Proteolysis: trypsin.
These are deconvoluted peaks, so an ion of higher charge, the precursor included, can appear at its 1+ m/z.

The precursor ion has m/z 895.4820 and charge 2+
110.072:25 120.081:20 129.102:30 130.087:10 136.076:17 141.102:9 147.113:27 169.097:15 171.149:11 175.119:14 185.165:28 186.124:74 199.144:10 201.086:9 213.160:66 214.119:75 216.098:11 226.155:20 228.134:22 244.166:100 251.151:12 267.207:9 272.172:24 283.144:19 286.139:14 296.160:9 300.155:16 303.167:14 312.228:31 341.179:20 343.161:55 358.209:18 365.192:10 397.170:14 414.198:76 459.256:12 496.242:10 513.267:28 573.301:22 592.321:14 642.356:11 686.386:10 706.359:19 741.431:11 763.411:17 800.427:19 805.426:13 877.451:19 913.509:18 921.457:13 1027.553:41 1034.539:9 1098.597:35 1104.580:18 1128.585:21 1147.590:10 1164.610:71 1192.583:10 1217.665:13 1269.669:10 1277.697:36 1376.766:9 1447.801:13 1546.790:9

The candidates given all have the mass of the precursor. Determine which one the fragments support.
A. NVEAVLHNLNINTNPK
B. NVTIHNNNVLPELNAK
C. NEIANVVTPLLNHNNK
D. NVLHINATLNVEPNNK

A; NVEAVLHNLNINTNPK.

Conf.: near certain
Annotated peaks: 147.113 -> y1, 244.166 -> y2, 358.209 -> y3, 459.256 -> y4, 573.301 -> y5, 686.386 -> y6, 800.427 -> y7, 913.509 -> y8, 1027.553 -> y9, 1164.610 -> y10, 1277.697 -> y11, 1376.766 -> y12, 1447.801 -> y13, 214.119 -> b2, 343.161 -> b3, 414.198 -> b4, 513.267 -> b5, 763.411 -> b7, 877.451 -> b8, 1104.580 -> b10, 1217.665 -> b11, 1546.790 -> b14, 129.102 -> y1-H2O, 130.087 -> y1-NH3, 226.155 -> y2-H2O, 341.179 -> y3-NH3, 1147.590 -> y10-NH3, 397.170 -> b4-NH3, 496.242 -> b5-NH3, 186.124 -> a2, 185.165 -> int(VL-CO), 201.086 -> int(EA), 213.160 -> int(VL), 216.098 -> int(NT), 228.134 -> int(NL), 251.151 -> int(LH), 300.155 -> int(VEA), 365.192 -> int(LHN), 110.072 -> imm H